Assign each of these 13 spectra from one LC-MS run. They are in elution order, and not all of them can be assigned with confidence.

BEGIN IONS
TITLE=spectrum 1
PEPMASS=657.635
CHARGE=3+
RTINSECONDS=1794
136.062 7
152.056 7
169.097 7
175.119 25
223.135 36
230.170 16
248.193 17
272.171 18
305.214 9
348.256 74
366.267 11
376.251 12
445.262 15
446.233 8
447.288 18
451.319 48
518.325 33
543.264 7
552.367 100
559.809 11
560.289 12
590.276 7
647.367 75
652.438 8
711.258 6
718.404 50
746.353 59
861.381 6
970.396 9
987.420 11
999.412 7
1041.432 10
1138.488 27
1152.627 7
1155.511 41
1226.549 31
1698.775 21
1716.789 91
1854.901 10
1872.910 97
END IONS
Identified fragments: internal AP (169.097), y(1) (175.119), y(4)^2 (223.135), intact tag (305.214), a(1) (348.256), b(1) (376.251), y(4) (445.262), b(2) (447.288), b(3) (518.325), y(5)-NH3 (543.264), y(5) (560.289), b(4) (647.367), b(5) (718.404), y(7) (746.353), y(8) (861.381), y(10)-H3PO4 (987.420), y(12)-H3PO4 (1155.511), y(13)-H3PO4 (1226.549)
Best hit: [TMTpro]-AAAEAPAGS[Phospho]DGEDGGRR
Confidence: 0.99
Organism: Mus musculus | Measured neutral mass: 1969.883 Da

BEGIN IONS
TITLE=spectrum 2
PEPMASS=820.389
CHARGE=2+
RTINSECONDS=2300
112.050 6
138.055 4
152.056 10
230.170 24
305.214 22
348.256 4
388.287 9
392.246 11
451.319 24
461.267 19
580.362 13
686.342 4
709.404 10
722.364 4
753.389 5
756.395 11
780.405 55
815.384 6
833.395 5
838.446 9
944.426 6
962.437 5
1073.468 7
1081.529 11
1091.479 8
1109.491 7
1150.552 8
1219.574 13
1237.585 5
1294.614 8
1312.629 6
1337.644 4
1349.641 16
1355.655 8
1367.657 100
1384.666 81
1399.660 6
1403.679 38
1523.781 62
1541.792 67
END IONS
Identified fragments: intact tag (305.214), b(1) (392.246), y(1) (451.319), b(2)-H3PO4 (461.267), y(2) (580.362), y(3) (709.404), b(6)-H3PO4 (833.395), y(4) (838.446), b(7)-H3PO4 (962.437), y(7) (1081.529), b(8)-H3PO4 (1091.479), y(8)-H3PO4 (1150.552)
Best hit: [TMTpro]-SS[Phospho]GGEEEEK[TMTpro]
Confidence: 0.98
Organism: Mus musculus | Measured neutral mass: 1638.763 Da

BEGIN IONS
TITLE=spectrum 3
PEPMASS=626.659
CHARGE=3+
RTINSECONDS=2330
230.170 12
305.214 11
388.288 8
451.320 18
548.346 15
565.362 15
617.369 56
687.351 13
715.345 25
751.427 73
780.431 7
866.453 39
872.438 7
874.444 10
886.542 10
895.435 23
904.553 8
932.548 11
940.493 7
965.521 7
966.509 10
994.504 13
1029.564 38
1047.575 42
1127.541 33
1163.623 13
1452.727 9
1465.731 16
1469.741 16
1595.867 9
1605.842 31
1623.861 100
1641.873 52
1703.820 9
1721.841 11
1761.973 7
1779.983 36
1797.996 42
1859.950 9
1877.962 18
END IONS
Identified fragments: intact tag (305.214), y(1) (451.320), b(2) (548.346), y(2) (565.362), b(3)-H3PO4 (617.369), a(3) (687.351), b(3) (715.345), y(4) (751.427), y(5) (866.453), b(5)-H2O (895.435), y(6) (965.521), b(6)-H2O (994.504), b(7)-H3PO4 (1029.564), b(7) (1127.541), y(8) (1163.623), precursor (1877.962)
Best hit: [TMTpro]-SRS[Phospho]PTVN[Deamidated]GENK[TMTpro]
Confidence: 0.45
Measured neutral mass: 1876.955 Da

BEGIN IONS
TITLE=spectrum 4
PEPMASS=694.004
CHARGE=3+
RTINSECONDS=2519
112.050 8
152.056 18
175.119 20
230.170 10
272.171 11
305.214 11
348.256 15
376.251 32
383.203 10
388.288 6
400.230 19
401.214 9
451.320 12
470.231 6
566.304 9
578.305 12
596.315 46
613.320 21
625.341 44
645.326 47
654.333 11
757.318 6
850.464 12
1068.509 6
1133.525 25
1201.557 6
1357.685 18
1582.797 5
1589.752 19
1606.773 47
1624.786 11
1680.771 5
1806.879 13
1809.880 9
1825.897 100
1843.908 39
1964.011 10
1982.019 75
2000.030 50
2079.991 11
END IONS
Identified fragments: y(1) (175.119), intact tag (305.214), a(1) (348.256), b(1) (376.251), y(3)-NH3 (383.203), y(3) (400.230), y(5) (625.341), y(7)-H3PO4 (850.464), b(11)-H3PO4 (1357.685), b(13)-H3PO4 (1582.797), y(15)-H3PO4 (1606.773), b(13) (1680.771), precursor (2079.991)
Best hit: [TMTpro]-APPASSMADRS[Phospho]PQPQR
Confidence: 0.70
Alternatives: [TMTpro]-APPAS[Phospho]SMADRSPQPQR [0.10]; [TMTpro]-APPASS[Phospho]MADRSPQPQR [0.05]
These differ only in where the modification sits.
Organism: Mus musculus | Measured neutral mass: 2078.990 Da

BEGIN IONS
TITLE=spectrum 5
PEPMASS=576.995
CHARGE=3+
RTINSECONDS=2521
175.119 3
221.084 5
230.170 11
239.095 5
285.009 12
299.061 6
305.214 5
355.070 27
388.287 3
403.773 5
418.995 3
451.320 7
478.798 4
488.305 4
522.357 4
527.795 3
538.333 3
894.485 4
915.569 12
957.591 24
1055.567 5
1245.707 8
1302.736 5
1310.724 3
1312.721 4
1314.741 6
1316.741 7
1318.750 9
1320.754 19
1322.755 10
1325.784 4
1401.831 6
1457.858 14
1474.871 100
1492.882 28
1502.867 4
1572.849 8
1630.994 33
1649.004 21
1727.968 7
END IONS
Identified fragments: intact tag (305.214), b(2)-H3PO4^2 (403.773), y(1) (451.320), y(2) (522.357), y(6)-H3PO4 (894.485)
Best hit: [TMTpro]-K[TMTpro]S[Phospho]SSEAK[TMTpro]
Confidence: 0.75
Alternatives: [TMTpro]-K[TMTpro]SSS[Phospho]EAK[TMTpro] [0.10]; [TMTpro]-K[TMTpro]SS[Phospho]SEAK[TMTpro] [0.05]
These differ only in where the modification sits.
Organism: Mus musculus | Measured neutral mass: 1727.963 Da

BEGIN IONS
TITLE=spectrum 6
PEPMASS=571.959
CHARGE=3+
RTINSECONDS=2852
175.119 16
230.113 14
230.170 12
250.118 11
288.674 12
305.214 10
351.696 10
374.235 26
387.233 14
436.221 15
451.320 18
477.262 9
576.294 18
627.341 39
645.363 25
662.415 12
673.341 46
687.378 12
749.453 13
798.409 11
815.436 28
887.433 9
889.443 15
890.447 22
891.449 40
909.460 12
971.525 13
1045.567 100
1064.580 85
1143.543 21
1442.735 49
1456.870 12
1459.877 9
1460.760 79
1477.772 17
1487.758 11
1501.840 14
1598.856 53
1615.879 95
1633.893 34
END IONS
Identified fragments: y(2) (230.113), b(2)^2 (288.674), intact tag (305.214), b(4)-H3PO4^2 (351.696), y(10)-H2O^2 (477.262), b(3)-H3PO4 (645.363), y(6) (687.378), y(8)-NH3 (798.409), y(8) (815.436), y(10) (971.525)
Best hit: [TMTpro]-RDS[Phospho]GVGASLTRPN
Confidence: 0.90
Organism: Mus musculus | Measured neutral mass: 1712.855 Da

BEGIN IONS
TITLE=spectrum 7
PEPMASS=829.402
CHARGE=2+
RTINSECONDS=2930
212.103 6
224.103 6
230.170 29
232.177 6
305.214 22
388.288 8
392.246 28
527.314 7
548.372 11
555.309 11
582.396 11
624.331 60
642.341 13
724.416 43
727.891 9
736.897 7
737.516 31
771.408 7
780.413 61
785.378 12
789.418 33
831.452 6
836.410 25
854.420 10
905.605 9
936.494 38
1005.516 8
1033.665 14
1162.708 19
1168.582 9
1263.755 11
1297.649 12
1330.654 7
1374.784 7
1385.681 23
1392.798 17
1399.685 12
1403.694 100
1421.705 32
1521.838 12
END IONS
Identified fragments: intact tag (305.214), b(1) (392.246), a(2) (527.314), b(2) (555.309), b(3)-H3PO4 (624.331), y(4) (724.416), b(8)-H3PO4^2 (727.891), precursor-H3PO4^2 (780.413), internal PDGK[TMTpro]E (831.452), b(5)-H3PO4 (836.410), y(6) (936.494), y(7)-H3PO4 (1005.516), y(8)-H3PO4 (1168.582)
Best hit: [TMTpro]-SYS[Phospho]PDGK[TMTpro]ES
Confidence: 0.55
Measured neutral mass: 1656.789 Da

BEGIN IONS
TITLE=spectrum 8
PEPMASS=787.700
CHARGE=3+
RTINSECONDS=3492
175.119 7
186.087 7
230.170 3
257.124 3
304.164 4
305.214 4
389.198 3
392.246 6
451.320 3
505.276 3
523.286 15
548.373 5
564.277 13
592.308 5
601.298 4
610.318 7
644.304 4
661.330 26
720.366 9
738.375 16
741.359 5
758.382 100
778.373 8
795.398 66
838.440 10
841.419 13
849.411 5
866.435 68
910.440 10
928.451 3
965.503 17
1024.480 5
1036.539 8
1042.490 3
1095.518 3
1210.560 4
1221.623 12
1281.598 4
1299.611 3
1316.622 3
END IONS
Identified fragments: y(1) (175.119), internal QG (186.087), internal QGA (257.124), y(2) (304.164), intact tag (305.214), b(1) (392.246), b(2)-H2O (505.276), b(2) (523.286), y(4) (564.277), b(3)-H2O (592.308), b(3) (610.318), y(5)-NH3 (644.304), y(5) (661.330), b(4)-H2O (720.366), b(4) (738.375), y(6)-NH3 (741.359), y(6) (758.382), b(5)-NH3 (778.373), b(5) (795.398), a(6) (838.440), y(7)-H3PO4 (841.419), b(6)-NH3 (849.411), b(6) (866.435), y(8)-H3PO4 (928.451), b(7) (965.503), b(8) (1036.539), y(9)-H3PO4 (1042.490), b(10) (1221.623)
Best hit: [TMTpro]-SMSQGAVANANST[Phospho]PPPYER
Confidence: 0.95
Alternatives: [TMTpro]-SMSQGAVANANS[Phospho]TPPPYER [0.05]
These differ only in where the modification sits.
Organism: Mus musculus | Measured neutral mass: 2360.078 Da

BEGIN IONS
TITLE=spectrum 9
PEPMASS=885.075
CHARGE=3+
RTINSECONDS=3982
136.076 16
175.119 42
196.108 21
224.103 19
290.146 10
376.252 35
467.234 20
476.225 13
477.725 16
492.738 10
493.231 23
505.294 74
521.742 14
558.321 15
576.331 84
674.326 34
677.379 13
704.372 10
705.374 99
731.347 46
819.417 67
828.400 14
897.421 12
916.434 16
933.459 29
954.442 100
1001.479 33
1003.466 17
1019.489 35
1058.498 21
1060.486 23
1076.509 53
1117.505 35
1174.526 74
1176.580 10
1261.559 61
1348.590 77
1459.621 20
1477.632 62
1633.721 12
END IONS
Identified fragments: Imm-Y (136.076), y(1) (175.119), internal GS[Dehydrated]P (224.103), y(2) (290.146), b(1) (376.252), y(3) (476.225), y(9)^2 (477.725), b(2) (505.294), b(3)-H2O (558.321), b(3) (576.331), y(5) (674.326), a(4) (677.379), b(4) (705.374), y(6) (731.347), b(5) (819.417), y(7) (828.400), y(8) (897.421), b(6)-NH3 (916.434), b(6) (933.459), y(9) (954.442), b(7)-NH3 (1003.466), b(8)-NH3 (1060.486), y(10) (1117.505), y(11) (1174.526), b(9) (1176.580), y(12) (1261.559), y(13) (1348.590), y(14)-H2O (1459.621), y(14) (1477.632), y(16) (1633.721)
Best hit: [TMTpro]-AEAENNSGVESSGYGS[Dehydrated]PGPTWDR
Confidence: 0.90
Measured neutral mass: 2652.203 Da

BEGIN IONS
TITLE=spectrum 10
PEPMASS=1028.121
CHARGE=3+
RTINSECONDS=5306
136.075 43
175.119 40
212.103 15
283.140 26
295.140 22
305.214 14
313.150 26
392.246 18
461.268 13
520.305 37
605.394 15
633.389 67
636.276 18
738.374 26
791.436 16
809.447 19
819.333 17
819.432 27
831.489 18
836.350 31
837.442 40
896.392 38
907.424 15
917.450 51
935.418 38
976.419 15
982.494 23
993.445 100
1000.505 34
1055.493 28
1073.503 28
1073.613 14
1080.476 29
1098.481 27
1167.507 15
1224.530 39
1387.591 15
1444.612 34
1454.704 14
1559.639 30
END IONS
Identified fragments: Imm-Y (136.075), y(1) (175.119), internal PSQ-H2O (295.140), intact tag (305.214), internal PSQ (313.150), b(1) (392.246), b(2)-H3PO4 (461.268), y(5) (636.276), b(5)-H3PO4 (738.374), b(5) (836.350), b(6)-H3PO4 (837.442), y(7) (896.392), a(6) (907.424), b(6) (935.418), y(8)-NH3 (976.419), y(8) (993.445), b(7)-H3PO4 (1000.505), y(9) (1080.476), b(7) (1098.481), y(10) (1167.507), y(11) (1224.530), y(12) (1387.591), y(13) (1444.612), y(14) (1559.639)
Best hit: [TMTpro]-SS[Phospho]GYGVYPSQLN[Deamidated]GYGSSPPYSQMDR
Confidence: 0.90
Organism: Mus musculus | Measured neutral mass: 3081.341 Da

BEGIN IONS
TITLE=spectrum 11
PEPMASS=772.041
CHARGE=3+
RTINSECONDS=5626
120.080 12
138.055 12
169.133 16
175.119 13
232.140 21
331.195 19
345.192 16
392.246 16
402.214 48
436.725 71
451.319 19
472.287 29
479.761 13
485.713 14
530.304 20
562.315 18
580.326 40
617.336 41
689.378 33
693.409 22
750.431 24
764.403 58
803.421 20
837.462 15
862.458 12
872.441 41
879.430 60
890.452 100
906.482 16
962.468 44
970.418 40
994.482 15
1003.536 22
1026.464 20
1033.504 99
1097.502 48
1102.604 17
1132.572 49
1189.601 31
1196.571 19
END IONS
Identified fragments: Imm-F (120.080), y(1) (175.119), b(1) (392.246), y(4) (472.287), b(3)-H2O (562.315), b(3) (580.326), b(4) (693.409), b(5) (750.431), b(6) (837.462), b(7)-H2O (906.482), y(11)-H3PO4 (1189.601)
Best hit: [TMTpro]-STSIGSSTPVFSMSS[Phospho]PISR as its M+2 isotope
Confidence: 0.45
Alternatives: [TMTpro]-STSIGSSTPVFS[Phospho]MSSPISR as its M+2 isotope [0.20]; [TMTpro]-STSIGSSTPVFSMS[Phospho]SPISR as its M+2 isotope [0.15]
These differ only in where the modification sits.
Measured neutral mass: 2313.101 Da (M+2 peak)

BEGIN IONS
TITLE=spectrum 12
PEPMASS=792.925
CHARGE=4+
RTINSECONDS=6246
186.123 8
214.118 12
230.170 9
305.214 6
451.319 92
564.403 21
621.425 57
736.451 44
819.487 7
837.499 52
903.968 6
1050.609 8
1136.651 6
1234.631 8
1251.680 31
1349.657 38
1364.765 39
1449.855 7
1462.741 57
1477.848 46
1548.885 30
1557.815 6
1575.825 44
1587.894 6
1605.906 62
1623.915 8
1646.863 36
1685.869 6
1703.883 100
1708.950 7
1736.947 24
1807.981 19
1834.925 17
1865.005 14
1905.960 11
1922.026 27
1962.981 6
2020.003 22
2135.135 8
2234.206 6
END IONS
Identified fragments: internal VN-CO (186.123), internal VN (214.118), intact tag (305.214), y(1) (451.319), y(2) (564.403), y(3) (621.425), y(4) (736.451), y(5)-H2O (819.487), y(5) (837.499), y(7) (1050.609), b(5)-H3PO4 (1136.651), b(5) (1234.631), b(6)-H3PO4 (1251.680), b(6) (1349.657), b(7)-H3PO4 (1364.765), b(7) (1462.741), b(8)-H3PO4 (1477.848), b(9)-H3PO4 (1548.885), b(8)-H2O (1557.815), b(8) (1575.825), b(10)-H3PO4 (1605.906), b(9) (1646.863), b(10)-H2O (1685.869), b(10) (1703.883), b(11)-H3PO4 (1736.947), b(12)-H3PO4 (1807.981), b(11) (1834.925), b(13)-H3PO4 (1865.005), b(12) (1905.960), b(14)-H3PO4 (1922.026), b(13) (1962.981), b(14) (2020.003), b(16)-H3PO4 (2135.135), b(17)-H3PO4 (2234.206)
Best hit: [TMTpro]-TK[TMTpro]S[Phospho]NDDLLAGMAGGVNVTN[Deamidated]GIK[TMTpro]
Confidence: 0.90
Organism: Mus musculus | Measured neutral mass: 3167.671 Da

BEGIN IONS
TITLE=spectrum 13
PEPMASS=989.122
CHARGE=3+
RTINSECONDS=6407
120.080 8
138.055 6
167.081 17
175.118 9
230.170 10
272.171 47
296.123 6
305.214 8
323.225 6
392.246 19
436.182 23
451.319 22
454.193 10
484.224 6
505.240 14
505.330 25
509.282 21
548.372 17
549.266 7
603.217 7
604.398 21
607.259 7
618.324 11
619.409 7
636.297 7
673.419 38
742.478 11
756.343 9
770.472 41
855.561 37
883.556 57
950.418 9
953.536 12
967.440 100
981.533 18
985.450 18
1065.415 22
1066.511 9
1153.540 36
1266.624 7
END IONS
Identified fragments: y(1) (175.118), y(2) (272.171), intact tag (305.214), b(1) (392.246), y(9)-H3PO4^2 (484.224), b(2) (505.330), y(5)-H3PO4 (509.282), b(3) (604.398), y(5) (607.259), b(4)-H3PO4 (673.419), y(7)-H3PO4 (756.343), b(5)-H3PO4 (770.472), b(6)-H3PO4 (883.556), a(6) (953.536), y(9)-H3PO4 (967.440), b(6) (981.533), y(9) (1065.415), y(10)-H3PO4 (1066.511), y(11)-H3PO4 (1153.540), y(12)-H3PO4 (1266.624)
Best hit: [TMTpro]-SLVS[Phospho]PIPS[Phospho]PTGTISVPNSC[Carbamidomethyl]PAS[Phospho]PR
Confidence: 0.85
Alternatives: [TMTpro]-SLVS[Phospho]PIPSPT[Phospho]GTISVPNSC[Carbamidomethyl]PAS[Phospho]PR [0.10]; [TMTpro]-SLVS[Phospho]PIPSPTGT[Phospho]ISVPNSC[Carbamidomethyl]PAS[Phospho]PR [0.05]
These differ only in where the modification sits.
Organism: Mus musculus | Measured neutral mass: 2964.344 Da

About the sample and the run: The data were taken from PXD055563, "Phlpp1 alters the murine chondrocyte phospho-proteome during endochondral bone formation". This sample is of Mus musculus origin. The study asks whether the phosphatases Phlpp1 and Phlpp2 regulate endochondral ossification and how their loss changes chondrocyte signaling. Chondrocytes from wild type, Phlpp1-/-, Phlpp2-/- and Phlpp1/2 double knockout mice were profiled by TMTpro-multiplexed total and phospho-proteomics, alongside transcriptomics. Experimental condition: material: chondrocytes; extract: phosphopeptide enriched (Fe-NTA); fraction: 03. Digested with trypsin. These spectra were measured on Orbitrap Fusion Lumos.